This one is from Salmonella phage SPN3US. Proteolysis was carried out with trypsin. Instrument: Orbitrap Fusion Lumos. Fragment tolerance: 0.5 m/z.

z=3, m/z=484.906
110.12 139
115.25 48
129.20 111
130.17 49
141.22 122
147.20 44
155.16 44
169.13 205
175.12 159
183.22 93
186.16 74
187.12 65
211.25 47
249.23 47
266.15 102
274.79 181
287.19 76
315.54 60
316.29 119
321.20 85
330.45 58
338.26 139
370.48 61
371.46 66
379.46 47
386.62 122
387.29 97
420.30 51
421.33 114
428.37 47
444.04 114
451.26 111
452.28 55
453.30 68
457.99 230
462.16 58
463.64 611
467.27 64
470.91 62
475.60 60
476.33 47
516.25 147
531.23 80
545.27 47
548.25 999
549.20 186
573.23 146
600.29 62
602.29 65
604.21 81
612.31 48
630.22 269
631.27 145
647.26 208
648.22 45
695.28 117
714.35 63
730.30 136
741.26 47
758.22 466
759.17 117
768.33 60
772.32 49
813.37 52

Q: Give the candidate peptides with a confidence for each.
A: [Delta:H(2)C(2)]-RGFEGGQM[Oxidation]PLYR
Certainty: 0.85

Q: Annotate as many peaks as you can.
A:
155.16 a1
175.12 y1
183.22 b1
274.79 y4++
287.19 b5++
315.54 b6++
338.26 y2
387.29 b3
451.26 y3
453.30 b8++
516.25 b4
531.23 y4-NH3
545.27 a5
548.25 y4
549.20 y4 M+1
573.23 b5
630.22 b6
631.27 b6 M+1
695.28 y5
741.26 b7-NH3
758.22 b7
759.17 b7 M+1

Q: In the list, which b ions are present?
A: b1, b3, b4, b5, b6, b7 and b8.